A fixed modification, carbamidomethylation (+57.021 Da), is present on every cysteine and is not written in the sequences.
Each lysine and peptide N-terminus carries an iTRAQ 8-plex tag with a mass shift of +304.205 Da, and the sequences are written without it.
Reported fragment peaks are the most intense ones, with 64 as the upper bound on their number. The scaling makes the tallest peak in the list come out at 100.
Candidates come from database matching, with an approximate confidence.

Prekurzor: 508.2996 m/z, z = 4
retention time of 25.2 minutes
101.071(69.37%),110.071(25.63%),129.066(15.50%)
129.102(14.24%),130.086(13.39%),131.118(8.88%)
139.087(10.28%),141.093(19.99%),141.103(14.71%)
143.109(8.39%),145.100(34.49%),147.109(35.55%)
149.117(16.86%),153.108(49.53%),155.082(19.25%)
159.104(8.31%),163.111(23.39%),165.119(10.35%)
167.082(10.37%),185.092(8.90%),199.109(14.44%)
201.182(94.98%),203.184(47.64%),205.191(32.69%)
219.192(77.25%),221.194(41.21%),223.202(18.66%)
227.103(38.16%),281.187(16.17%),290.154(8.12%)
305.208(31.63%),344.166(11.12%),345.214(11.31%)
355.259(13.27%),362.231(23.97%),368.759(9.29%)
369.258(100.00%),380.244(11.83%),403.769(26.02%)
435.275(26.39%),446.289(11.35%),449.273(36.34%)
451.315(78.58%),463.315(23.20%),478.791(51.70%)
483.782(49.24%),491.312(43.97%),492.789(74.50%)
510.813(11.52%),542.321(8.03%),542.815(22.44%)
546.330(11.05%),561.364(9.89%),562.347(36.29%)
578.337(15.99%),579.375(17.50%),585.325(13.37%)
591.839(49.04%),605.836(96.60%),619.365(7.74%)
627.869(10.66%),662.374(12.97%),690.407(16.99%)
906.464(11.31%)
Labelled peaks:
y1 +K: 451.315
y2 +Q: 579.375
b1++ +K: 369.258
b2++ +C: 449.273
b3++ +S: 492.789
b5++ +PE: 605.836
b6++ +L: 662.374
y2-H2O: 561.364
y2-NH3: 562.347
y3-NH3: 690.407
b3-H2O++: 483.782
immonium Q: 101.071
Call: KCSPELQQK (99%)
Modifications: only the fixed ones | Share of listed intensity explained: 33% | Bonds covered: 7 of 8 | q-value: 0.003

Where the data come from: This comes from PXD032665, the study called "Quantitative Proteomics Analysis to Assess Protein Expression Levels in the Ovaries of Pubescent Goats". Species: Capra hircus. Sample details: strain: Anhui white goat; material: ovary; itraq mix: prepubertal and pubertal ovaries. Digested with trypsin. Acquisition instrument: Q Exactive HF.